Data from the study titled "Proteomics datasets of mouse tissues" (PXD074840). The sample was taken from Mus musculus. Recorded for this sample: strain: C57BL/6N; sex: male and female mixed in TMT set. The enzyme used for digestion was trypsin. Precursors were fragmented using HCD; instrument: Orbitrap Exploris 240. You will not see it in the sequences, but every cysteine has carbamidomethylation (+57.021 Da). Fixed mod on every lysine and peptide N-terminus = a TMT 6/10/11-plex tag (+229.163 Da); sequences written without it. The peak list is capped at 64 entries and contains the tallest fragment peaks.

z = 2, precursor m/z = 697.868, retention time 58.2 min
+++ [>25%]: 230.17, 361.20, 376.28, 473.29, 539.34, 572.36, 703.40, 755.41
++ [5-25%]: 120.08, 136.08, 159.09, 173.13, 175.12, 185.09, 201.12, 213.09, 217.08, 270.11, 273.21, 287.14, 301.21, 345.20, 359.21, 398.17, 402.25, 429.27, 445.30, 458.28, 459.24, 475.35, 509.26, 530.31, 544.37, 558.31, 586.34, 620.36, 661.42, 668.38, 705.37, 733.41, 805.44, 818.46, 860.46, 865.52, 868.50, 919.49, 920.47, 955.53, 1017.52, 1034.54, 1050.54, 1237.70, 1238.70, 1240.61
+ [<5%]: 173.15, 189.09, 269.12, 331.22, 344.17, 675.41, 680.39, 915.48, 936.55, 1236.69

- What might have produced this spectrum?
  1) DNVFLTDWR: 0.99

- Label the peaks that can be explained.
  * 175.12 = y1
* 361.20 = y2
* 1050.54 = y8
* 345.20 = b1
* 459.24 = b2
* 558.31 = b3
* 818.46 = b5
* 1034.54 = b7
* 344.17 = y2-NH3
* 530.31 = a3
* 120.08 = immonium F
* 159.09 = immonium W
* 230.17 = intact tag
Apparently also in the isolation window: ATAVMPDGQFKDISLSEYK (4+), giving y1 376.28, b2 402.25, b3 473.29, y2 539.34, b4 572.36, y3 668.38, b5 703.40, y4 755.41, y5 868.50, b7 915.48, y6 955.53